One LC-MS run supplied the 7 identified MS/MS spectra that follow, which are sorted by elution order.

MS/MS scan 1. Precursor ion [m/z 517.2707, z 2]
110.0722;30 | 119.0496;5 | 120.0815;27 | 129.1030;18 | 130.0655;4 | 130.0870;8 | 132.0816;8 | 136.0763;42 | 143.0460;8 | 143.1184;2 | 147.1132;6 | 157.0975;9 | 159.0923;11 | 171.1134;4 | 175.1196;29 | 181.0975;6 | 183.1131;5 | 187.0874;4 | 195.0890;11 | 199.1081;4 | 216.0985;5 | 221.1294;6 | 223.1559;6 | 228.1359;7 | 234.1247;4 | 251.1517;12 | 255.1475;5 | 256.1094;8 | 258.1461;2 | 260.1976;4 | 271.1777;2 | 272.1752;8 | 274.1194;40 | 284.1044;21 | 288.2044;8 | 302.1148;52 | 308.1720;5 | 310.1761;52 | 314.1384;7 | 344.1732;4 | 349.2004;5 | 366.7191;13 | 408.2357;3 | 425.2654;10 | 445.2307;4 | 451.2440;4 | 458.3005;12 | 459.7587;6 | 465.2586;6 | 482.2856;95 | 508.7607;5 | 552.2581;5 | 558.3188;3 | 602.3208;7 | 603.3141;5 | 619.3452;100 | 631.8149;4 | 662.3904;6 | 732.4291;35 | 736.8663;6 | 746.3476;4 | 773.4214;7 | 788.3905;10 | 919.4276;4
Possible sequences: {"DWIHGHIR": "secure"}
Modifications: none
Share of listed intensity explained: 67%
Bonds covered: 7 of 7
Protein match: Vitamin K-dependent protein C (PROC, P04070)
Location: 443-450
Observed mass: 1032.527 Da
Peak annotations:
110.0722;30 = immonium H | 119.0496;5 = unassigned | 120.0815;27 = unassigned | 129.1030;18 = unassigned | 130.0655;4 = unassigned | 130.0870;8 = unassigned | 132.0816;8 = unassigned | 136.0763;42 = unassigned | 143.0460;8 = unassigned | 143.1184;2 = unassigned | 147.1132;6 = unassigned | 157.0975;9 = unassigned | 159.0923;11 = immonium W | 171.1134;4 = unassigned | 175.1196;29 = y1+ | 181.0975;6 = unassigned | 183.1131;5 = unassigned | 187.0874;4 = unassigned | 195.0890;11 = int(HG) | 199.1081;4 = unassigned | 216.0985;5 = unassigned | 221.1294;6 = unassigned | 223.1559;6 = int(IH-CO) | 228.1359;7 = unassigned | 234.1247;4 = unassigned | 251.1517;12 = int(IH) | 255.1475;5 = unassigned | 256.1094;8 = unassigned | 258.1461;2 = unassigned | 260.1976;4 = unassigned | 271.1777;2 = y2-NH3+ | 272.1752;8 = unassigned | 274.1194;40 = a2+ | 284.1044;21 = b2-H2O+ | 288.2044;8 = y2+ | 302.1148;52 = b2+ | 308.1720;5 = int(IHG) | 310.1761;52 = y5++ | 314.1384;7 = unassigned | 344.1732;4 = unassigned | 349.2004;5 = unassigned | 366.7191;13 = y6++ | 408.2357;3 = y3-NH3+ | 425.2654;10 = y3+ | 445.2307;4 = int(IHGH) | 451.2440;4 = y7-NH3++ | 458.3005;12 = unassigned | 459.7587;6 = y7++ | 465.2586;6 = y4-NH3+ | 482.2856;95 = y4+ | 508.7607;5 = prec-NH3++ | 552.2581;5 = b4+ | 558.3188;3 = unassigned | 602.3208;7 = y5-NH3+ | 603.3141;5 = unassigned | 619.3452;100 = y5+ | 631.8149;4 = unassigned | 662.3904;6 = unassigned | 732.4291;35 = y6+ | 736.8663;6 = unassigned | 746.3476;4 = b6+ | 773.4214;7 = unassigned | 788.3905;10 = unassigned | 919.4276;4 = unassigned

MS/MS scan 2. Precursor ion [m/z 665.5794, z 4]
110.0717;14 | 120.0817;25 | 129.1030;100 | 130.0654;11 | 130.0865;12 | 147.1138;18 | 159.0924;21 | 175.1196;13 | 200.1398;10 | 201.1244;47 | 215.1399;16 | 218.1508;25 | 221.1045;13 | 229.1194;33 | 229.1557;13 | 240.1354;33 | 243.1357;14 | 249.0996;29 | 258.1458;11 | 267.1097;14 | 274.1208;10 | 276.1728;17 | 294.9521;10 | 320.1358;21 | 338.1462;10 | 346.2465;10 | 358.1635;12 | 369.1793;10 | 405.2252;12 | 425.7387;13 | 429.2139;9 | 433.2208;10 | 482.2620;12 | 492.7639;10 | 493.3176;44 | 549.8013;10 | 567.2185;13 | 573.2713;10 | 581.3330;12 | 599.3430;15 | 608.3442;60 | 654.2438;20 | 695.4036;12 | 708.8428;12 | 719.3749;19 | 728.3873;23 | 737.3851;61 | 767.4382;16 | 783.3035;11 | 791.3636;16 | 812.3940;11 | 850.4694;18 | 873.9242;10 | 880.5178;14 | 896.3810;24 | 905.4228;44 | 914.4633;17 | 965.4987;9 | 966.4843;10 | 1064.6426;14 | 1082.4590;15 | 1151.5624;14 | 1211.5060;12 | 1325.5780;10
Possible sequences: {"VEEKIEWLESHQDADIEDFKAK": "secure"}
Modifications: none
Share of listed intensity explained: 66%
Bonds covered: 16 of 21
Protein match: Endoplasmic reticulum chaperone BiP (HSPA5, P11021)
Location: 598-619
Observed mass: 2658.288 Da
Peak annotations:
110.0717;14 = immonium H | 120.0817;25 = immonium F | 129.1030;100 = y1-H2O+ | 130.0654;11 = unassigned | 130.0865;12 = y1-NH3+ | 147.1138;18 = y1+ | 159.0924;21 = immonium W | 175.1196;13 = unassigned | 200.1398;10 = y2-H2O+ | 201.1244;47 = a2+ | 215.1399;16 = int(IE-CO) | 218.1508;25 = y2+ | 221.1045;13 = unassigned | 229.1194;33 = b2+ | 229.1557;13 = unassigned | 240.1354;33 = int(EK-H2O) | 243.1357;14 = int(IE) | 249.0996;29 = unassigned | 258.1458;11 = int(EK) | 267.1097;14 = unassigned | 274.1208;10 = unassigned | 276.1728;17 = int(FK) | 294.9521;10 = unassigned | 320.1358;21 = unassigned | 338.1462;10 = unassigned | 346.2465;10 = y3+ | 358.1635;12 = b3+ | 369.1793;10 = unassigned | 405.2252;12 = unassigned | 425.7387;13 = y7++ | 429.2139;9 = int(IEW) | 433.2208;10 = unassigned | 482.2620;12 = unassigned | 492.7639;10 = unassigned | 493.3176;44 = y4+ | 549.8013;10 = unassigned | 567.2185;13 = unassigned | 573.2713;10 = unassigned | 581.3330;12 = b5-H2O+ | 599.3430;15 = b5+ | 608.3442;60 = y5+ | 654.2438;20 = unassigned | 695.4036;12 = unassigned | 708.8428;12 = y12++ | 719.3749;19 = y6-H2O+ | 728.3873;23 = b6+ | 737.3851;61 = y6+ | 767.4382;16 = unassigned | 783.3035;11 = unassigned | 791.3636;16 = unassigned | 812.3940;11 = b13++ | 850.4694;18 = y7+ | 873.9242;10 = unassigned | 880.5178;14 = unassigned | 896.3810;24 = unassigned | 905.4228;44 = b15++ | 914.4633;17 = b7+ | 965.4987;9 = y8+ | 966.4843;10 = unassigned | 1064.6426;14 = unassigned | 1082.4590;15 = unassigned | 1151.5624;14 = y10+ | 1211.5060;12 = unassigned | 1325.5780;10 = unassigned

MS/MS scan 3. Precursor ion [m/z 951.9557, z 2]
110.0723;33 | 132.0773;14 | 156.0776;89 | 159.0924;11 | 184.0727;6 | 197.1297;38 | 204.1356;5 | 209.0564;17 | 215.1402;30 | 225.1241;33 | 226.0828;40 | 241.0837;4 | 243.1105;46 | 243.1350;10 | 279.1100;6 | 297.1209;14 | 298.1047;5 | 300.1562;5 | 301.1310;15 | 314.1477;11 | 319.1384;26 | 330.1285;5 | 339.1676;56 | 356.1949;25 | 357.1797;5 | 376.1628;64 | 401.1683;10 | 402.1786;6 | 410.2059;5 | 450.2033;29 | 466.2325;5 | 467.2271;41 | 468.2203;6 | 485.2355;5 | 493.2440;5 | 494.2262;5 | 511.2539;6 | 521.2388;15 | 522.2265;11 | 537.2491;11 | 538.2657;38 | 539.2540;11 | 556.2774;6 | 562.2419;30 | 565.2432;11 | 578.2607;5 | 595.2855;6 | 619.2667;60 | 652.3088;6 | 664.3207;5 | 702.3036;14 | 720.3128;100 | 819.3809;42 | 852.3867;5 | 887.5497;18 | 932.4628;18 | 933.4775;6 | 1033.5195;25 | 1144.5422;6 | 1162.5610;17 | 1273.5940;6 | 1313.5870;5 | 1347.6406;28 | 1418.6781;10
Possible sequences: {"ELNQAGQETLVTGWGYH": "secure"}
Modifications: none
Share of listed intensity explained: 74%
Bonds covered: 14 of 16
Protein match: Vitamin K-dependent protein C (PROC, P04070)
Location: 329-345
Observed mass: 1901.897 Da
Peak annotations:
110.0723;33 = immonium H | 132.0773;14 = unassigned | 156.0776;89 = y1+ | 159.0924;11 = immonium W | 184.0727;6 = unassigned | 197.1297;38 = unassigned | 204.1356;5 = unassigned | 209.0564;17 = unassigned | 215.1402;30 = a2+ | 225.1241;33 = b2-H2O+ | 226.0828;40 = unassigned | 241.0837;4 = unassigned | 243.1105;46 = int(NQ) | 243.1350;10 = b2+ | 279.1100;6 = unassigned | 297.1209;14 = unassigned | 298.1047;5 = unassigned | 300.1562;5 = unassigned | 301.1310;15 = y2-H2O+ | 314.1477;11 = int(NQA) | 319.1384;26 = y2+ | 330.1285;5 = unassigned | 339.1676;56 = b3-H2O+ | 356.1949;25 = int(LNQ) | 357.1797;5 = b3+ | 376.1628;64 = y3+ | 401.1683;10 = unassigned | 402.1786;6 = int(TGWG) | 410.2059;5 = unassigned | 450.2033;29 = unassigned | 466.2325;5 = unassigned | 467.2271;41 = b4-H2O+ | 468.2203;6 = unassigned | 485.2355;5 = b4+ | 493.2440;5 = unassigned | 494.2262;5 = unassigned | 511.2539;6 = unassigned | 521.2388;15 = unassigned | 522.2265;11 = unassigned | 537.2491;11 = unassigned | 538.2657;38 = b5-H2O+ | 539.2540;11 = b5-NH3+ | 556.2774;6 = b5+ | 562.2419;30 = y4+ | 565.2432;11 = unassigned | 578.2607;5 = unassigned | 595.2855;6 = b6-H2O+ | 619.2667;60 = y5+ | 652.3088;6 = unassigned | 664.3207;5 = unassigned | 702.3036;14 = y6-H2O+ | 720.3128;100 = y6+ | 819.3809;42 = y7+ | 852.3867;5 = b8-H2O+ | 887.5497;18 = unassigned | 932.4628;18 = y8+ | 933.4775;6 = unassigned | 1033.5195;25 = y9+ | 1144.5422;6 = y10-H2O+ | 1162.5610;17 = y10+ | 1273.5940;6 = y11-NH3+ | 1313.5870;5 = unassigned | 1347.6406;28 = y12+ | 1418.6781;10 = y13+

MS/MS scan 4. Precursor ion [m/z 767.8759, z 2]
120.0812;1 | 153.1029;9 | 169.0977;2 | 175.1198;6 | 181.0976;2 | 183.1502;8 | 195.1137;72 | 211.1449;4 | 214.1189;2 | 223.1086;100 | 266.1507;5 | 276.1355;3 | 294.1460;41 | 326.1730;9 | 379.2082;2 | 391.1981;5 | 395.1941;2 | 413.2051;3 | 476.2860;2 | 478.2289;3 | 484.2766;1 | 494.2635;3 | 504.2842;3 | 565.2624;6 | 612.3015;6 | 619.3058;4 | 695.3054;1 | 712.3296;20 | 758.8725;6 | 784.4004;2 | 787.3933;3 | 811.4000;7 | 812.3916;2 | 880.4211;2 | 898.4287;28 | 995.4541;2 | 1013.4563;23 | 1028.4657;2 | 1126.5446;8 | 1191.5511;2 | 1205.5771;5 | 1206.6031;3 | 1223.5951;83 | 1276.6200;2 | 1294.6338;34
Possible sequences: {"(ac)-TPAPLDSVFSSSER": "secure"}
Modifications: acetylation on the N-terminus
Share of listed intensity explained: 80%
Bonds covered: 11 of 13
Protein match: Vitamin K-dependent protein C (PROC, P04070)
Location: 19-32
Observed mass: 1533.737 Da
Peak annotations:
120.0812;1 = immonium F | 153.1029;9 = unassigned | 169.0977;2 = int(PA) | 175.1198;6 = y1+ | 181.0976;2 = unassigned | 183.1502;8 = int(PL-CO) | 195.1137;72 = unassigned | 211.1449;4 = int(PL) | 214.1189;2 = unassigned | 223.1086;100 = b2-H2O+ | 266.1507;5 = int(PAP) | 276.1355;3 = unassigned | 294.1460;41 = b3-H2O+ | 326.1730;9 = int(PLD) | 379.2082;2 = unassigned | 391.1981;5 = y3+ | 395.1941;2 = unassigned | 413.2051;3 = int(PLDS) | 476.2860;2 = unassigned | 478.2289;3 = y4+ | 484.2766;1 = unassigned | 494.2635;3 = int(PAPLD) | 504.2842;3 = b5-H2O+ | 565.2624;6 = y5+ | 612.3015;6 = y11++ | 619.3058;4 = b6-H2O+ | 695.3054;1 = y6-NH3+ | 712.3296;20 = y6+ | 758.8725;6 = prec-H2O++ | 784.4004;2 = unassigned | 787.3933;3 = unassigned | 811.4000;7 = y7+ | 812.3916;2 = unassigned | 880.4211;2 = y8-H2O+ | 898.4287;28 = y8+ | 995.4541;2 = y9-H2O+ | 1013.4563;23 = y9+ | 1028.4657;2 = unassigned | 1126.5446;8 = y10+ | 1191.5511;2 = unassigned | 1205.5771;5 = y11-H2O+ | 1206.6031;3 = unassigned | 1223.5951;83 = y11+ | 1276.6200;2 = y12-H2O+ | 1294.6338;34 = y12+

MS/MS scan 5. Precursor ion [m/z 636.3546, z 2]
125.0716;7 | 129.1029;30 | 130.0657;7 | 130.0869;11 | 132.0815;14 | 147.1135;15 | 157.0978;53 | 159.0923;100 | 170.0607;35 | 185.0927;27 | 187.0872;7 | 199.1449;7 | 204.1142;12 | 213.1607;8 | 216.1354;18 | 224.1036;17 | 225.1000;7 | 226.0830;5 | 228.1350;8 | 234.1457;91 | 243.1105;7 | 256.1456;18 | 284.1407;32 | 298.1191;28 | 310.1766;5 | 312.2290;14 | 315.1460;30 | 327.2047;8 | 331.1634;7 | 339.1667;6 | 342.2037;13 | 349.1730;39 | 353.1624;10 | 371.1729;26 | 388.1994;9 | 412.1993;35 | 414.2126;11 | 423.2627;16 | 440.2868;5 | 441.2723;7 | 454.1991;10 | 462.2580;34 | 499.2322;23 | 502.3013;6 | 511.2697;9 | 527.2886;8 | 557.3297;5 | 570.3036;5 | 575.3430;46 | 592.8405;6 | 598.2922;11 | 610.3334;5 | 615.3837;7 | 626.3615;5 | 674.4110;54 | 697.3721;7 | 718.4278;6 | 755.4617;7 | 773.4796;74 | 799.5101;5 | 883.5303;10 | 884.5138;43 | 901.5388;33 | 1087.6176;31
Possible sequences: {"SPWQVVLLDSK": "secure"}
Modifications: none
Share of listed intensity explained: 81%
Bonds covered: 10 of 10
Protein match: Vitamin K-dependent protein C (PROC, P04070)
Location: 223-233
Observed mass: 1270.695 Da
Peak annotations:
125.0716;7 = unassigned | 129.1029;30 = y1-H2O+ | 130.0657;7 = unassigned | 130.0869;11 = y1-NH3+ | 132.0815;14 = unassigned | 147.1135;15 = y1+ | 157.0978;53 = a2+ | 159.0923;100 = immonium W | 170.0607;35 = unassigned | 185.0927;27 = b2+ | 187.0872;7 = unassigned | 199.1449;7 = int(VV) | 204.1142;12 = unassigned | 213.1607;8 = int(VL) | 216.1354;18 = y2-H2O+ | 224.1036;17 = unassigned | 225.1000;7 = unassigned | 226.0830;5 = unassigned | 228.1350;8 = int(QV) | 234.1457;91 = y2+ | 243.1105;7 = unassigned | 256.1456;18 = int(PW-CO) | 284.1407;32 = int(PW) | 298.1191;28 = unassigned | 310.1766;5 = unassigned | 312.2290;14 = int(VVL) | 315.1460;30 = int(WQ) | 327.2047;8 = int(QVV) | 331.1634;7 = y3-H2O+ | 339.1667;6 = unassigned | 342.2037;13 = int(LLD) | 349.1730;39 = y3+ | 353.1624;10 = b3-H2O+ | 371.1729;26 = b3+ | 388.1994;9 = unassigned | 412.1993;35 = int(PWQ) | 414.2126;11 = int(WQV) | 423.2627;16 = unassigned | 440.2868;5 = int(QVVL) | 441.2723;7 = int(VLLD) | 454.1991;10 = unassigned | 462.2580;34 = y4+ | 499.2322;23 = b4+ | 502.3013;6 = unassigned | 511.2697;9 = int(PWQV) | 527.2886;8 = unassigned | 557.3297;5 = y5-H2O+ | 570.3036;5 = unassigned | 575.3430;46 = y5+ | 592.8405;6 = y10++ | 598.2922;11 = unassigned | 610.3334;5 = int(PWQVV) | 615.3837;7 = unassigned | 626.3615;5 = unassigned | 674.4110;54 = y6+ | 697.3721;7 = b6+ | 718.4278;6 = unassigned | 755.4617;7 = y7-H2O+ | 773.4796;74 = y7+ | 799.5101;5 = unassigned | 883.5303;10 = y8-H2O+ | 884.5138;43 = y8-NH3+ | 901.5388;33 = y8+ | 1087.6176;31 = y9+

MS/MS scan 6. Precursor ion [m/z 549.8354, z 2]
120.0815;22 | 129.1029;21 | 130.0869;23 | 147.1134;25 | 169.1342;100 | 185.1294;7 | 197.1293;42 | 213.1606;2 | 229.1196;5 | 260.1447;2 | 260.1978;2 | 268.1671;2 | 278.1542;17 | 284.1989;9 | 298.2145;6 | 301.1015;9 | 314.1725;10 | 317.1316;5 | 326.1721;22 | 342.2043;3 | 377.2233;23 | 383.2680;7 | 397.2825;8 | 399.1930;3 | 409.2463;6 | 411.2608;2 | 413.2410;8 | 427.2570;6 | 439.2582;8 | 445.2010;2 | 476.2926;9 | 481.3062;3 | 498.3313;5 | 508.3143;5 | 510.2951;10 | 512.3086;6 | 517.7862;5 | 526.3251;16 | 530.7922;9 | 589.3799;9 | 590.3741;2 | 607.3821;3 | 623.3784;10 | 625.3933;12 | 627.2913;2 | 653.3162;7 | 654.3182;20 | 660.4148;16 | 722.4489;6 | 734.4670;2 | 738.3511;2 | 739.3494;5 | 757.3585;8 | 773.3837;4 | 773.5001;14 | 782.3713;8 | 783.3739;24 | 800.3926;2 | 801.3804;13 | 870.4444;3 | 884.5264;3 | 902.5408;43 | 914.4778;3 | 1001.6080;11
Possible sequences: {"PVELALVVMK": "secure"}
Modifications: none
Share of listed intensity explained: 69%
Bonds covered: 9 of 9
Protein match: UDP-glucose:glycoprotein glucosyltransferase 1 (UGGT1, Q9NYU2)
Location: 338-347
Observed mass: 1097.656 Da
Peak annotations:
120.0815;22 = unassigned | 129.1029;21 = y1-H2O+ | 130.0869;23 = y1-NH3+ | 147.1134;25 = y1+ | 169.1342;100 = a2+ | 185.1294;7 = int(LA) | 197.1293;42 = b2+ | 213.1606;2 = int(LV) | 229.1196;5 = int(VE) | 260.1447;2 = y2-H2O+ | 260.1978;2 = unassigned | 268.1671;2 = unassigned | 278.1542;17 = y2+ | 284.1989;9 = int(ALV) | 298.2145;6 = int(LAL) | 301.1015;9 = unassigned | 314.1725;10 = int(ELA) | 317.1316;5 = unassigned | 326.1721;22 = b3+ | 342.2043;3 = int(VEL) | 377.2233;23 = y3+ | 383.2680;7 = int(ALVV) | 397.2825;8 = int(LALV) | 399.1930;3 = unassigned | 409.2463;6 = unassigned | 411.2608;2 = a4+ | 413.2410;8 = int(VELA) | 427.2570;6 = int(ELAL) | 439.2582;8 = b4+ | 445.2010;2 = unassigned | 476.2926;9 = y4+ | 481.3062;3 = unassigned | 498.3313;5 = unassigned | 508.3143;5 = unassigned | 510.2951;10 = b5+ | 512.3086;6 = unassigned | 517.7862;5 = unassigned | 526.3251;16 = unassigned | 530.7922;9 = unassigned | 589.3799;9 = y5+ | 590.3741;2 = unassigned | 607.3821;3 = unassigned | 623.3784;10 = b6+ | 625.3933;12 = unassigned | 627.2913;2 = unassigned | 653.3162;7 = unassigned | 654.3182;20 = unassigned | 660.4148;16 = y6+ | 722.4489;6 = b7+ | 734.4670;2 = unassigned | 738.3511;2 = unassigned | 739.3494;5 = unassigned | 757.3585;8 = unassigned | 773.3837;4 = unassigned | 773.5001;14 = y7+ | 782.3713;8 = unassigned | 783.3739;24 = unassigned | 800.3926;2 = unassigned | 801.3804;13 = unassigned | 870.4444;3 = unassigned | 884.5264;3 = y8-H2O+ | 902.5408;43 = y8+ | 914.4778;3 = unassigned | 1001.6080;11 = y9+

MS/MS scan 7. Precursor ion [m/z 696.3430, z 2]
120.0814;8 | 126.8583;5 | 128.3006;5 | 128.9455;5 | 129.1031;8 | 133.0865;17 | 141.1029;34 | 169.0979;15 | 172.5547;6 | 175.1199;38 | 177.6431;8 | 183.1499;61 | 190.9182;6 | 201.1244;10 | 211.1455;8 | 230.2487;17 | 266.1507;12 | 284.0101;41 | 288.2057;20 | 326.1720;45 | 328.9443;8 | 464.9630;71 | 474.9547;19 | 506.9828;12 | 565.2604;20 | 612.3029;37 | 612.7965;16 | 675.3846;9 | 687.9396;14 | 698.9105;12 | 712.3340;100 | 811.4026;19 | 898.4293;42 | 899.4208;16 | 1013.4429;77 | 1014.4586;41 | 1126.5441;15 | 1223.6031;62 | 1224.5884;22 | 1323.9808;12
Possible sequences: {"PAPLDSVFSSSER": "secure"}
Modifications: none
Share of listed intensity explained: 52%
Bonds covered: 7 of 12
Protein match: Vitamin K-dependent protein C (PROC, P04070)
Location: 20-32
Observed mass: 1390.671 Da
Peak annotations:
120.0814;8 = immonium F | 126.8583;5 = unassigned | 128.3006;5 = unassigned | 128.9455;5 = unassigned | 129.1031;8 = unassigned | 133.0865;17 = unassigned | 141.1029;34 = a2+ | 169.0979;15 = b2+ | 172.5547;6 = unassigned | 175.1199;38 = y1+ | 177.6431;8 = unassigned | 183.1499;61 = int(PL-CO) | 190.9182;6 = unassigned | 201.1244;10 = unassigned | 211.1455;8 = int(PL) | 230.2487;17 = unassigned | 266.1507;12 = b3+ | 284.0101;41 = unassigned | 288.2057;20 = unassigned | 326.1720;45 = int(PLD) | 328.9443;8 = unassigned | 464.9630;71 = unassigned | 474.9547;19 = unassigned | 506.9828;12 = unassigned | 565.2604;20 = y5+ | 612.3029;37 = y11++ | 612.7965;16 = unassigned | 675.3846;9 = unassigned | 687.9396;14 = unassigned | 698.9105;12 = unassigned | 712.3340;100 = y6+ | 811.4026;19 = y7+ | 898.4293;42 = y8+ | 899.4208;16 = unassigned | 1013.4429;77 = unassigned | 1014.4586;41 = unassigned | 1126.5441;15 = y10+ | 1223.6031;62 = y11+ | 1224.5884;22 = unassigned | 1323.9808;12 = unassigned

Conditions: The origin of the sample is Homo sapiens. Fragmentation by HCD.